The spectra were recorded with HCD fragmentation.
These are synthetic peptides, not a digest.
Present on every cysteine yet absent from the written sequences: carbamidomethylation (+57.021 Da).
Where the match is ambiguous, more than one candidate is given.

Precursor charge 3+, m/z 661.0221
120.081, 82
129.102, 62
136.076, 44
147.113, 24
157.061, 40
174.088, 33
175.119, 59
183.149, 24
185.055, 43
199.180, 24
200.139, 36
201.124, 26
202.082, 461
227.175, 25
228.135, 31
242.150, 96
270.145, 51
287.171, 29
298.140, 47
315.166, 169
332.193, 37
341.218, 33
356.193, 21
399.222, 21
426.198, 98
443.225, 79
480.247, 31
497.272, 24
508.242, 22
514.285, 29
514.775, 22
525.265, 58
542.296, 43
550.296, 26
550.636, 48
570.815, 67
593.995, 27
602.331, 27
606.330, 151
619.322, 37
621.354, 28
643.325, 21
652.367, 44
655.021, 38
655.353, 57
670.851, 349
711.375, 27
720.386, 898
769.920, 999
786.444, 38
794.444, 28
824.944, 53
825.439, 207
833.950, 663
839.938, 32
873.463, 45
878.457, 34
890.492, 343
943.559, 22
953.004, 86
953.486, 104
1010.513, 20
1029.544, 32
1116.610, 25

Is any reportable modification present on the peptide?
The answer is no.

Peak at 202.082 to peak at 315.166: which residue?
The spacing of 113.084 matches leucine or isoleucine (L/I), whose residue mass is 113.084.

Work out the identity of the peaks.
imm(F) 120.081, imm(Y) 136.076, a2 174.088, y1 175.119, b2-17 185.055, internal NL-28 200.139, internal IS 201.124, b2 202.082, internal NL 228.135, internal LQ 242.150, a3 287.171, b3-17 298.140, b3 315.166, internal LQV 341.218, internal NLQ 356.193, internal VVEA 399.222, b4-17 426.198, b4 443.225, b5-17 525.265, b5 542.296, y9^2 570.815, y15^3 593.995, y10^2 606.330, prec-18^3 655.021, prec-18^3+i 655.353, y11^2 670.851, y12-18^2 711.375, y12^2 720.386, y13^2 769.920, y14-18^2 824.944, y14-17^2 825.439, y14^2 833.950, y15^2 890.492, y8-17 1010.513

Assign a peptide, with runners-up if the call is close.
SNLQVVEAISEGFRLYR
Match confidence: almost certain, 99%
Alternatives: none in contention